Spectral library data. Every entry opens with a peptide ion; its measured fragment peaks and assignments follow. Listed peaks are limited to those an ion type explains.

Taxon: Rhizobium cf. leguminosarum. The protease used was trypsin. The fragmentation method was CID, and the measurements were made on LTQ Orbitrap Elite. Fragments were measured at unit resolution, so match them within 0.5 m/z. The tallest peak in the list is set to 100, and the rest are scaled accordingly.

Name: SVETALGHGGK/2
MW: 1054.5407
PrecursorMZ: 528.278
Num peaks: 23
158.85 33 a2
186.85 26 b2
260.92 16 y3
315.92 10 b3
398.02 18 y4
417.09 19 b4
435.03 75 y9 2+
455.04 64 y5
456.01 16 y5 13C
470.03 26 b5-H2O
484.60 10 y10 2+
488.05 12 b5
519.11 100 p-H2O 2+
568.17 58 y6
569.16 12 y6 13C
583.17 10 b6-H2O
601.18 8 b6
639.20 38 y7
740.28 68 y8
741.33 31 y8 13C
795.28 14 b8
869.35 87 y9
870.31 34 y9 13C
Confidence in the match: near certain, 99%

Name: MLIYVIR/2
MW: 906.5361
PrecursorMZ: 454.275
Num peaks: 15
174.84 6 y1
216.92 33 a2
244.91 53 b2
287.99 14 y2
332.05 5 y5 2+
358.03 19 b3
387.15 11 y3
445.03 8 p-H2O 2+
550.21 45 y4
551.13 12 y4 13C
620.21 4 b5
663.33 100 y5
664.27 22 y5 13C
733.28 5 b6
776.47 12 y6
Confidence in the match: near certain, 99%